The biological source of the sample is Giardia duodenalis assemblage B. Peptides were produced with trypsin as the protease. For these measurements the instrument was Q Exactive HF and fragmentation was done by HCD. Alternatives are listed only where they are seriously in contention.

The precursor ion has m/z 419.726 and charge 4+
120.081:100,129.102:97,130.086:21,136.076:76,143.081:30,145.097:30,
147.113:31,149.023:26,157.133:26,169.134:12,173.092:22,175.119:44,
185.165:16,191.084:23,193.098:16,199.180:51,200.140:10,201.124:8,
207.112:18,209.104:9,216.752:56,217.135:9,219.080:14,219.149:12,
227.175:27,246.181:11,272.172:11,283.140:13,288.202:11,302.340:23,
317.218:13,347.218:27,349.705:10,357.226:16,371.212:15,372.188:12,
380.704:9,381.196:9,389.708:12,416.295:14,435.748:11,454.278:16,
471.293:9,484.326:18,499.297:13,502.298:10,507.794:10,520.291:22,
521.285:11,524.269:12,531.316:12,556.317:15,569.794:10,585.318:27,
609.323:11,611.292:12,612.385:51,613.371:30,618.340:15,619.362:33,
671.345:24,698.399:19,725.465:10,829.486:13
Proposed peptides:
1) KKDVDGYTALMHAVK	0.99
Mods: none
Elemental formula: C74H122N20O22S
Calculated monoisotopic mass: 1674.8763 Da
Intensity explained: 24%
Backbone bonds with an ion: 9 of 14
Precursor neutral mass: 1674.875 Da
Residues the ladder does not order: D3-V4, D5-Y7, T8-A9
Ions assigned: 129.102: b_2 2+, 130.086: y_1-NH3, 136.076: imm. Y, 147.113: y_1, 246.181: y_2, 317.218: y_3, 349.705: y_6 2+, 435.748: y_8 2+, 454.278: y_4, 471.293: b_4, 585.318: y_5, 698.399: y_6